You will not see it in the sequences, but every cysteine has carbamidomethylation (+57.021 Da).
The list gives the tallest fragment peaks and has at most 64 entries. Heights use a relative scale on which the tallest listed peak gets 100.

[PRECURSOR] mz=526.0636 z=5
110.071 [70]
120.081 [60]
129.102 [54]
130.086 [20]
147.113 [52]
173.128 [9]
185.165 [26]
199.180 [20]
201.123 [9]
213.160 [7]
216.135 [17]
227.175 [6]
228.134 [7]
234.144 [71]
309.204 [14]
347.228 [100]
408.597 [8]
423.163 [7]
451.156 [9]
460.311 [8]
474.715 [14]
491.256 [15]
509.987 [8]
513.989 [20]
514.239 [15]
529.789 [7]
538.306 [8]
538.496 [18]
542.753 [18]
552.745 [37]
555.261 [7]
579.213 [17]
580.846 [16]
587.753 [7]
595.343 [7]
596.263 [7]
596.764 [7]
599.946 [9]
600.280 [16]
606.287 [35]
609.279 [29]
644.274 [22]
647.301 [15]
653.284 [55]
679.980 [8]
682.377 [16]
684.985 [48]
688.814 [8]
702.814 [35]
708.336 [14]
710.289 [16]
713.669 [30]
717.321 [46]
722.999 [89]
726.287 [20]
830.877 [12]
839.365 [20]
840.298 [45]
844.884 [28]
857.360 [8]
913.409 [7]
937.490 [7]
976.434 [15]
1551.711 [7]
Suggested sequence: [Gln->pyro-Glu]-QSDHQFLHQSNVFHHINNILSK (confidence 99%)
Modified residues: cyclisation to pyroglutamate on the N-terminus | Monoisotopic mass: 2625.2837 Da | Precursor mass error: -0.8 ppm | Cleavages seen: 17 of 21 | Protein match: E3 ubiquitin-protein ligase MYCBP2 (MYCBP2, O75592) | Organism: Homo sapiens | Neutral mass: 2625.282 Da
Interpreted peaks: 110.071: immonium H | 120.081: immonium F | 129.102: y1-18 | 130.086: y1-17 | 147.113: y1 | 173.128: internal LS-28 | 199.180: internal IL-28 | 201.123: internal LS | 216.135: y2-18 | 227.175: internal IL | 228.134: internal IN | 234.144: y2 | 347.228: y3 | 423.163: a4 | 451.156: b4 | 460.311: y4 | 529.789: y9-17^2+ | 538.306: y9^2+ | 552.745: b9^2+ | 579.213: b5 | 587.753: b10-17^2+ | 596.263: b10^2+ | 596.764: b10^2+ isotope | 609.279: b15^3+ | 644.274: b11-18^2+ | 653.284: b11^2+ | 684.985: b17^3+ | 702.814: b12^2+ | 722.999: b18^3+ | 726.287: b6 | 839.365: b7 | 844.884: b14^2+ | 913.409: b15^2+ | 976.434: b8 | 1551.711: b13

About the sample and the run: Sample organism: Homo sapiens. Digest: trypsin. The fragments were produced by HCD.